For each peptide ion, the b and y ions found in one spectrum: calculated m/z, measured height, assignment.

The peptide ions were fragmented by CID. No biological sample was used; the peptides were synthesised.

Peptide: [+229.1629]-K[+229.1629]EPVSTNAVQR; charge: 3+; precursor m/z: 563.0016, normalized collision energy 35
175.119 11 y1
294.218 12 b1 2+
303.178 3 y2
344.690 70 y6 2+
358.739 100 b2 2+
402.246 3 y3
407.265 13 b3 2+
456.800 38 b4 2+
473.283 6 y4
486.267 5 y9 2+
500.316 12 b5 2+
550.839 13 b6 2+
587.326 9 y5
607.861 27 b7 2+
643.379 58 b8 2+
688.374 10 y6
692.914 65 b9 2+
716.471 7 b2
756.943 32 b10 2+
775.406 28 y7
874.474 4 y8
912.592 2 b4
971.527 52 y9
1100.672 5 b6

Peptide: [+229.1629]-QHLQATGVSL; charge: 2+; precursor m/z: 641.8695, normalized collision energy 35
219.134 4 y2
358.229 2 b1
375.224 2 y4
404.237 8 b5 2+
454.761 14 b6 2+
463.259 1 y9 2+
476.271 7 y5
483.272 87 b7 2+
495.288 5 b2
532.806 100 b8 2+
547.309 6 y6
576.322 60 b9 2+
608.372 10 b3
675.367 3 y7
736.430 11 b4
788.451 1 y8
807.467 14 b5
908.515 7 b6
965.537 3 b7
1064.605 4 b8

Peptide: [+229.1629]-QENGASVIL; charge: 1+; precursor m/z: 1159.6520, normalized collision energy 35
358.229 2 b1
487.271 7 b2
601.314 6 b3
658.336 7 b4
729.373 21 b5
802.430 2 y8
816.405 31 b6
915.473 60 b7
1028.557 100 b8

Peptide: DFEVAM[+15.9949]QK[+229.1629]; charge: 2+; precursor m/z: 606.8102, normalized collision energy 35
263.103 11 b2
376.276 78 y1
392.145 44 b3
411.241 11 y5 2+
475.763 44 y6 2+
491.214 44 b4
504.334 56 y2
549.297 11 y7 2+
562.251 44 b5
651.370 56 y3
709.286 33 b6
722.407 100 y4
821.475 33 y5
837.345 33 b7

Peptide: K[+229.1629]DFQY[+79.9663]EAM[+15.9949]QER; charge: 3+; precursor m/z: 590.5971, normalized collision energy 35
175.119 12 y1
216.614 1 y3 2+
290.131 2 y4 2+
304.162 24 y2
310.684 15 b3 2+
325.650 3 y5 2+
374.713 33 b4 2+
390.171 8 y6 2+
432.220 50 y3
473.292 85 b2
496.228 100 b5 2+
511.686 43 y7 2+
560.749 96 b6 2+
575.715 43 y8 2+
579.255 87 y4
596.268 9 b7 2+
620.361 45 b3
649.250 24 y9 2+
650.293 74 y5
669.786 74 b8 2+
706.763 2 y10 2+
733.815 50 b9 2+
748.419 40 b4
779.335 61 y6
798.336 80 b10 2+
991.449 7 b5
1022.365 56 y7
1120.491 3 b6
1191.528 3 b7

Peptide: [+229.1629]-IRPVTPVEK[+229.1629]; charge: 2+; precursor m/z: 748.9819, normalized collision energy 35
343.254 16 b1
376.276 63 y1
496.826 2 b7 2+
499.355 41 b2
499.808 9 y7 2+
505.318 23 y2
561.348 14 b8 2+
577.858 11 y8 2+
596.408 2 b3
604.387 3 y3
695.477 11 b4
701.440 55 y4
796.524 13 b5
802.487 20 y5
893.577 1 b6
901.556 2 y6
992.645 15 b7
998.608 100 y7
1121.688 56 b8
1154.709 5 y8

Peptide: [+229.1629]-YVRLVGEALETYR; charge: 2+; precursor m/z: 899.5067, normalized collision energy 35
338.182 5 y2
393.234 25 b1
439.230 45 y3
459.292 2 b6 2+
492.302 15 b2
523.813 14 b7 2+
559.332 8 b8 2+
568.273 7 y4
615.874 17 b9 2+
648.403 26 b3
653.859 9 y11 2+
680.395 36 b10 2+
681.357 28 y5
703.394 6 y12 2+
730.919 41 b11 2+
752.394 100 y6
761.487 8 b4
812.451 59 b12 2+
860.556 37 b5
881.436 31 y7
917.577 11 b6
938.458 31 y8
1037.526 25 y9
1046.620 79 b7
1117.657 14 b8
1150.610 52 y10
1230.741 15 b9
1306.711 3 y11
1359.783 72 b10
1460.831 10 b11
1623.894 30 b12

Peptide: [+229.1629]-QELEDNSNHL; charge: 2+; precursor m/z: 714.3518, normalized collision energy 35
269.161 12 y2
350.156 1 y6 2+
358.229 6 b1
383.204 3 y3
470.236 4 y4
471.220 3 y8 2+
487.271 11 b2
535.741 3 y9 2+
584.279 37 y5
600.355 10 b3
648.805 100 b9 2+
699.306 18 y6
729.398 15 b4
828.348 3 y7
844.425 54 b5
941.432 5 y8
958.468 11 b6
1045.500 13 b7
1070.475 3 y9
1159.543 52 b8

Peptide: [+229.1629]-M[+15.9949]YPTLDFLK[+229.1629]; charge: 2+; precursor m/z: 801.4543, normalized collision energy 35
376.276 29 y1
377.206 28 b1
489.360 10 y2
531.823 2 y7 2+
540.269 18 b2
636.428 100 y3
637.322 85 b3
738.369 3 b4
751.455 14 y4
851.453 4 b5
864.539 4 y5
965.587 4 y6
966.480 34 b6
1062.640 41 y7
1113.549 2 b7
1225.703 9 y8
1226.633 33 b8

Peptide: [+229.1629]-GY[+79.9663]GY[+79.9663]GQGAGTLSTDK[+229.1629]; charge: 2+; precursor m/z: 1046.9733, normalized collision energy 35
376.276 100 y1
475.771 1 y7 2+
491.303 18 y2
530.221 15 b2
587.243 7 b3
592.350 23 y3
679.382 61 y4
753.856 2 y12 2+
792.466 22 y5
830.272 23 b4
887.294 16 b5
893.514 15 y6
903.881 4 y14 2+
950.536 53 y7
1015.352 78 b6
1021.573 17 y8
1072.374 15 b7
1078.594 42 y9
1143.411 49 b8
1200.432 14 b9
1206.653 5 y10
1263.674 25 y11
1301.480 5 b10
1414.564 15 b11
1501.596 3 b12
1506.704 3 y12
1563.725 10 y13
1602.644 7 b13
1717.671 63 b14
1806.755 3 y14

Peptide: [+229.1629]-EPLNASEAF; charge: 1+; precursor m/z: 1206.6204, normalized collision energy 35
359.213 12 b1
456.266 4 b2
569.350 14 b3
638.278 3 y6
683.393 45 b4
754.430 37 b5
841.462 28 b6
848.415 38 y8
970.504 100 b7
1041.541 92 b8

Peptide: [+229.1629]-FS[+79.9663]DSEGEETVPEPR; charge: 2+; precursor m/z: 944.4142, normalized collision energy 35
272.172 7 y2
377.239 15 b1
401.214 3 y3
414.217 5 y7 2+
478.738 2 y8 2+
498.267 27 y4
507.249 6 y9 2+
544.237 6 b2
571.770 3 y10 2+
597.336 8 y5
615.286 4 y11 2+
659.264 25 b3
672.799 5 y12 2+
698.383 22 y6
746.296 8 b4
756.299 100 y13 2+
827.426 23 y7
875.339 31 b5
932.360 11 b6
956.468 6 y8
1013.490 19 y9
1061.403 10 b7
1142.532 10 y10
1190.445 10 b8
1229.564 38 y11
1291.493 4 b9
1344.591 15 y12
1390.561 8 b10
1487.614 2 b11
1511.590 8 y13
1616.657 10 b12
1713.709 10 b13

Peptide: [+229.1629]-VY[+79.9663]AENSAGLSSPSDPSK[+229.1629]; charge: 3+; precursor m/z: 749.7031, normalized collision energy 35
280.684 3 y3 2+
329.239 5 b1
338.197 2 y4 2+
376.276 40 y1
430.240 34 y6 2+
463.308 9 y2
473.756 26 y7 2+
517.272 15 y8 2+
560.361 54 y3
572.268 8 b2
573.814 5 y9 2+
602.325 17 y10 2+
637.843 7 y11 2+
643.305 12 b3
675.387 18 y4
681.359 13 y12 2+
738.381 80 y13 2+
762.419 7 y5
772.348 5 b4
802.902 3 y14 2+
838.420 3 y15 2+
859.472 100 y6
886.391 6 b5
946.504 27 y7
959.935 4 y16 2+
973.423 5 b6
1033.536 19 y8
1044.460 11 b7
1101.482 12 b8
1146.620 1 y9
1203.642 2 y10
1214.566 17 b9
1274.679 1 y11
1301.598 6 b10
1388.630 4 b11
1687.741 1 b14